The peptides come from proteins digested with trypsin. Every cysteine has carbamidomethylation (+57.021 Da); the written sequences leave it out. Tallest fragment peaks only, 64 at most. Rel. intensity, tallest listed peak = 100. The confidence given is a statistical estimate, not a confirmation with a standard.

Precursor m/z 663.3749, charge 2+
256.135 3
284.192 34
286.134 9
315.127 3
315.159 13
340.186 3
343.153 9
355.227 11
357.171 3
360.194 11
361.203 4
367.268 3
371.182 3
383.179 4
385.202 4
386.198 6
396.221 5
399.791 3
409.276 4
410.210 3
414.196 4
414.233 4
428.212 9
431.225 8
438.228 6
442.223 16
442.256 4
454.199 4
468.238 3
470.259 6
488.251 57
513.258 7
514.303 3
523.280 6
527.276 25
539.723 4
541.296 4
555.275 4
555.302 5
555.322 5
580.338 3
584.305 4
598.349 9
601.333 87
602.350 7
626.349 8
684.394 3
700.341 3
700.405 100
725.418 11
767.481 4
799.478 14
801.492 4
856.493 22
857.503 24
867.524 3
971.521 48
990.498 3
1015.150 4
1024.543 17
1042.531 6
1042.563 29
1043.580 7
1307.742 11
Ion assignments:
360.194	y3
431.225	y4
488.251	y5
601.333	y6
700.405	y7
799.478	y8
856.493	y9
971.521	y10
1042.563	y11
284.192	b3
355.227	b4
470.259	b5
527.276	b6
626.349	b7
725.418	b8
584.305	y6-NH3
1024.543	y11-H2O
598.349	a7
857.503	y9 M+1
Top hit: ALVADGVVIGANAR
Reliability: 99%
Competing matches: n/a
Theoretical neutral mass: 1324.7463 Da
Error: -8.3 ppm
Bonds covered: 9 of 13
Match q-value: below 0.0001
Precursor neutral mass: 1324.735 Da
Residues whose order the peaks leave open: A1-V3, N12-R14